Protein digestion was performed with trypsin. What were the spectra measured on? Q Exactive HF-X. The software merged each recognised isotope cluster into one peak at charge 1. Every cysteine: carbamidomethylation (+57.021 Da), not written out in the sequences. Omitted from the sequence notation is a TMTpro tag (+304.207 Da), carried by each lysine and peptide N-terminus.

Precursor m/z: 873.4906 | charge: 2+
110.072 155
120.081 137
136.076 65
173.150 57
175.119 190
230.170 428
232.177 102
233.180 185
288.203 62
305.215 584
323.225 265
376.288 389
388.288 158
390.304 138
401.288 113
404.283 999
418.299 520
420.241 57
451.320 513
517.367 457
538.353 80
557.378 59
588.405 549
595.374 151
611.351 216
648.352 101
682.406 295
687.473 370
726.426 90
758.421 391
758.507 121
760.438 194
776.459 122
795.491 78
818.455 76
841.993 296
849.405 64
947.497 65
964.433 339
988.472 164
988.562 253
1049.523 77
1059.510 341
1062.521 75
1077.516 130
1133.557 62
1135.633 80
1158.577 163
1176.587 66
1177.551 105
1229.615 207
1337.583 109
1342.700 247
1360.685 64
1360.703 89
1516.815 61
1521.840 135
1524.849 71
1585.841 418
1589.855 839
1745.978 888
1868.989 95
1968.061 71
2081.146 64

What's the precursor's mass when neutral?
1744.967 Da, where the mass equals 2 times (m/z − 1.00728).

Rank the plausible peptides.
VIAVADDFCK (confidence 99%)

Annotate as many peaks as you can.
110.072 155 unassigned
120.081 137 immonium F
136.076 65 unassigned
173.150 57 unassigned
175.119 190 unassigned
230.170 428 unassigned
232.177 102 unassigned
233.180 185 unassigned
288.203 62 unassigned
305.215 584 whole tag
323.225 265 unassigned
376.288 389 a1
388.288 158 unassigned
390.304 138 unassigned
401.288 113 unassigned
404.283 999 b1
418.299 520 unassigned
420.241 57 unassigned
451.320 513 y1
517.367 457 b2
538.353 80 unassigned
557.378 59 unassigned
588.405 549 b3
595.374 151 unassigned
611.351 216 y2
648.352 101 unassigned
682.406 295 unassigned
687.473 370 b4
726.426 90 unassigned
758.421 391 y3
758.507 121 b5
760.438 194 unassigned
776.459 122 unassigned
795.491 78 unassigned
818.455 76 unassigned
841.993 296 unassigned
849.405 64 unassigned
947.497 65 unassigned
964.433 339 unassigned
988.472 164 y5
988.562 253 b7
1049.523 77 unassigned
1059.510 341 y6
1062.521 75 unassigned
1077.516 130 unassigned
1133.557 62 unassigned
1135.633 80 b8
1158.577 163 y7
1176.587 66 unassigned
1177.551 105 unassigned
1229.615 207 y8
1337.583 109 unassigned
1342.700 247 y9
1360.685 64 unassigned
1360.703 89 unassigned
1516.815 61 unassigned
1521.840 135 unassigned
1524.849 71 unassigned
1585.841 418 unassigned
1589.855 839 unassigned
1745.978 888 precursor
1868.989 95 unassigned
1968.061 71 unassigned
2081.146 64 unassigned

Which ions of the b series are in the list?
b1, b2, b3, b4, b5, b7 and b8.